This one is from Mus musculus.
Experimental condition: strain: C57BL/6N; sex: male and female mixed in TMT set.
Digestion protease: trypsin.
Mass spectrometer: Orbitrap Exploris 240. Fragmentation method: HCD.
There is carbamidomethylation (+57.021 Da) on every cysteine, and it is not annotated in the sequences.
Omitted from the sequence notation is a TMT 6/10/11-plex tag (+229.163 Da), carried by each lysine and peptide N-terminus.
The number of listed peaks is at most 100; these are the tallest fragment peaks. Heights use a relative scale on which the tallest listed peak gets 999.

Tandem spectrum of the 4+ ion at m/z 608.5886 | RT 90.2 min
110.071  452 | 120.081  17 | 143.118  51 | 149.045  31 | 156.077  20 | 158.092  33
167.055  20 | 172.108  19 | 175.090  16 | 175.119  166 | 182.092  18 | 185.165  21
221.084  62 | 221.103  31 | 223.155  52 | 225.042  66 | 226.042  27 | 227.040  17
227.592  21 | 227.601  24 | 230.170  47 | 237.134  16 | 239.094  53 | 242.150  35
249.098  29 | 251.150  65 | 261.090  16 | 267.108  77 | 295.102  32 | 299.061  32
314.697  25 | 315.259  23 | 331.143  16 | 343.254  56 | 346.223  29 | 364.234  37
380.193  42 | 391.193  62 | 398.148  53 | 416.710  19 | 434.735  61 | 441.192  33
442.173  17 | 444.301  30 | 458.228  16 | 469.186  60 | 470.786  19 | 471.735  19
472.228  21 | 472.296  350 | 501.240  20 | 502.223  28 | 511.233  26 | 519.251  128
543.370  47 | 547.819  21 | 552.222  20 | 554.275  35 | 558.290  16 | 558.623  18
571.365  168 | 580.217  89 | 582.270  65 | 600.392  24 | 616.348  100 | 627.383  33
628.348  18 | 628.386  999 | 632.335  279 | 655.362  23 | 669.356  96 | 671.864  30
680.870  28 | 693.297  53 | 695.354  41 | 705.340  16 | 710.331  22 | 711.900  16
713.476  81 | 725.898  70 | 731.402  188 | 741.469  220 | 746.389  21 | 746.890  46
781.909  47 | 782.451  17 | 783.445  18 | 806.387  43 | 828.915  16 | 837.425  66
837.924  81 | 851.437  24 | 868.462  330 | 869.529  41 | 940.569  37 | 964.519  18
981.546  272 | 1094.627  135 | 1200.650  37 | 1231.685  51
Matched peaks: 175.12 y1 +R | 391.19 y3 +TD | 519.25 y4 +Q | 632.34 y5 +L | 731.40 y6 +V | 868.46 y7 +H | 434.74 y7++ | 981.55 y8 +I | 1094.63 y9 +L | 547.82 y9++ | 1231.69 y10 +H | 616.35 y10++ | 680.87 y11++ +E | 746.39 y12++ +M | 781.91 y13++ +A | 343.25 b1 +L | 472.30 b2 +E | 571.37 b3 +V | 628.39 b4 +G | 741.47 b5 +I | 869.53 b6 +Q | 940.57 b7 +A | 1200.65 b9 +ME | 669.36 b10++ +H | 725.90 b11++ +L | 158.09 y1-NH3 | 501.24 y4-H2O | 502.22 y4-NH3 | 851.44 y7-NH3 | 964.52 y8-NH3 | 671.86 y11-H2O++ | 837.43 y14-NH3++ | 315.26 a1 | 444.30 a2 | 543.37 a3 | 600.39 a4 | 713.48 a5 | 223.16 internal-HL-CO | 237.13 internal-HV | 242.15 internal-IQ | 249.10 internal-EH-H2O | 251.15 internal-HL | 261.09 internal-ME | 267.11 internal-EH | 331.14 internal-QAM | 364.23 internal-HLI | 380.19 internal-EHL | 398.15 internal-MEH | 469.19 internal-AMEH | 511.23 internal-MEHL | 110.07 imm. H | 230.17 tag ion | 837.92 y14-NH3++ 13C
Shortlist:
  LEVGIQAMEHLIHVLQTDR, probability 99%
Mods: only the fixed ones | Formula: C104[13C]4H180N29[15N]O31S | Calculated mass: 2430.3256 Da | Share of listed intensity explained: 80% | Cleavages seen: 17 of 18 | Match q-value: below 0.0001 | Source protein: General vesicular transport factor p115 (Uso1, Q9Z1Z0) | Location: 55-73 | Organism: Mus musculus | Neutral mass: 2430.325 Da | Order not shown by the fragments: T17-D18